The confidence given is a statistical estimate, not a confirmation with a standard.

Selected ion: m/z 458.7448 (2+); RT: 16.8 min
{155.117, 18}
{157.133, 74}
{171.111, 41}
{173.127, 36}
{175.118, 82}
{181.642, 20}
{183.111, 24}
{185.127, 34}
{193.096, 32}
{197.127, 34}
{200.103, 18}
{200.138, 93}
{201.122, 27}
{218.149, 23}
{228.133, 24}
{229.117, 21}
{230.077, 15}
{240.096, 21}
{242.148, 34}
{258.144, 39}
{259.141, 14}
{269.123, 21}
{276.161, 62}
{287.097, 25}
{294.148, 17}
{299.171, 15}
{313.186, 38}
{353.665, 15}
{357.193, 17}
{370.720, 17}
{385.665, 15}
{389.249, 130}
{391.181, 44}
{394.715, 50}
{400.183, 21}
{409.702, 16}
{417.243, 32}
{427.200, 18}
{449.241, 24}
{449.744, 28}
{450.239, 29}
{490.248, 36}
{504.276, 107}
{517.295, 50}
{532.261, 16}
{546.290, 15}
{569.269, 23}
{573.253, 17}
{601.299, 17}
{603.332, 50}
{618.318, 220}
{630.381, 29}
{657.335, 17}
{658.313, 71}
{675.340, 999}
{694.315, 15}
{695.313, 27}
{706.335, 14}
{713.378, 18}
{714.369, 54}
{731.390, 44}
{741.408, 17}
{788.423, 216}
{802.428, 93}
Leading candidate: GALGNDLTR (confidence 0.99)
Modified residues: none; Monoisotopic mass: 915.4774 Da; Explained intensity: 64%; Backbone bonds with an ion: 6 of 8; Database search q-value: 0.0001; Protein: V-type proton ATPase subunit a, Golgi isoform (STV1, P37296); Taxon: Saccharomyces cerevisiae; Observed mass: 915.475 Da
Peaks accounted for: int(AL-CO) (157.133) | int(LG) (171.111) | y1 (175.118) | int(AL) (185.127) | int(DL-CO) (201.122) | int(DL) (229.117) | int(ND) (230.077) | b3 (242.148) | y2-NH3 (259.141) | int(GND) (287.097) | b4 (299.171) | y3 (389.249) | y7 2+ (394.715) | int(LGND) (400.183) | parent-H2O 2+ (449.744) | y4 (504.276) | y5 (618.318) | y6-H2O (657.335) | y6-NH3 (658.313) | y6 (675.340) | y7 (788.423)

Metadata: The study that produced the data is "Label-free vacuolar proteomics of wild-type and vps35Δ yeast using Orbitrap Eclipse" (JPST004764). Organism: Saccharomyces cerevisiae. Digestion of the proteins employed trypsin. The measurements used Orbitrap Eclipse as the mass spectrometer and HCD for fragmentation.